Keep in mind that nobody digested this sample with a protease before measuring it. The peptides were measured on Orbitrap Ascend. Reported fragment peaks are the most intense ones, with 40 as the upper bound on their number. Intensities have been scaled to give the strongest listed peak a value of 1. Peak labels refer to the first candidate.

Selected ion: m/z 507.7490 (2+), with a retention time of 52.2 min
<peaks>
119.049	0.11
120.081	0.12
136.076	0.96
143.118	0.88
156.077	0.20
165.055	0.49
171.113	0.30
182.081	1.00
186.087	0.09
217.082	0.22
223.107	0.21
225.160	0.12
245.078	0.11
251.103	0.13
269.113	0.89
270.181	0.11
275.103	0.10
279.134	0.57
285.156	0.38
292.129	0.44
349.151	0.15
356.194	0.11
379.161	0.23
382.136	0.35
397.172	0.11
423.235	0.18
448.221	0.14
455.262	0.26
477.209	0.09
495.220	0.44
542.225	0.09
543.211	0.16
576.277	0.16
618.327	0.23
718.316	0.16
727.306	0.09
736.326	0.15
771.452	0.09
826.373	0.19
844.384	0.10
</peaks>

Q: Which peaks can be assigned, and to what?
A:
- y1+, 182.081
- y2+, 269.113
- y3+, 397.172
- y7+, 844.384
- b2+, 171.113
- b3+, 270.181
- b5+, 455.262
- b6+, 618.327
- y2-H2O+, 251.103
- y3-H2O+, 379.161
- y4-H2O+, 542.225
- y4-NH3+, 543.211
- y6-H2O+, 727.306
- y7-H2O+, 826.373
- a2+, 143.118
- internal-GQ, 186.087
- internal-VGQ, 285.156
- internal-QY, 292.129
- internal-GQY, 349.151
- internal-VGQY, 448.221
- internal-GQYQ, 477.209
- imm Y, 136.076

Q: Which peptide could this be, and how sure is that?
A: AVVGQYQSY
Match probability: 0.99
Also possible: none in contention

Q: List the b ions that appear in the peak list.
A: b2, b3, b5 and b6.